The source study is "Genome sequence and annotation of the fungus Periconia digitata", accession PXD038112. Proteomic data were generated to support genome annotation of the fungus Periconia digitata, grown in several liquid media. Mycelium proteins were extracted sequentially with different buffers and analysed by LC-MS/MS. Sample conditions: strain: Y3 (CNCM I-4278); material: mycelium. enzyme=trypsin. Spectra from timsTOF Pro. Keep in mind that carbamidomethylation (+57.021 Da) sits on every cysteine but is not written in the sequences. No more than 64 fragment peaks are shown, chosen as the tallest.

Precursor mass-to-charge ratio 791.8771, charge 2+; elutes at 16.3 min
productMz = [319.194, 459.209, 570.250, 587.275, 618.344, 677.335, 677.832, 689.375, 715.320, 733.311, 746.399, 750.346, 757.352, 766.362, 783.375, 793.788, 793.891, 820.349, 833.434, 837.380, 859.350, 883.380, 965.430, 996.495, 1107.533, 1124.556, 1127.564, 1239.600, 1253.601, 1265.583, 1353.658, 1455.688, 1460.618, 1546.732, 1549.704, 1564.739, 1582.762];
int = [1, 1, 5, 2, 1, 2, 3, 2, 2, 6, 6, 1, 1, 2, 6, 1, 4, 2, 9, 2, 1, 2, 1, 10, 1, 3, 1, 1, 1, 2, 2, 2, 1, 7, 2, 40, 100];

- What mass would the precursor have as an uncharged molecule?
  The neutral mass is 1581.740 Da, from (m/z − 1.00728) × 2.

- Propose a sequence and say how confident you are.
  QTTQQYSGALDAATK
Estimated confidence: secure

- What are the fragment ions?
  parent = 1582.762 | y10 = 996.495 | y9 = 833.434 | y8 = 746.399 | parent-NH3^2+ = 783.375 | b6-NH3 = 733.311 | b5-NH3 = 570.250 | y11 = 1124.556 | b7 = 837.380 | y13 = 1353.658 | b5 = 587.275 | y7 = 689.375 | y13^2+ = 677.335 | b7-NH3 = 820.349 | y11-NH3 = 1107.533 | y3 = 319.194 | b6 = 750.346 | y6 = 618.344 | b9 = 965.430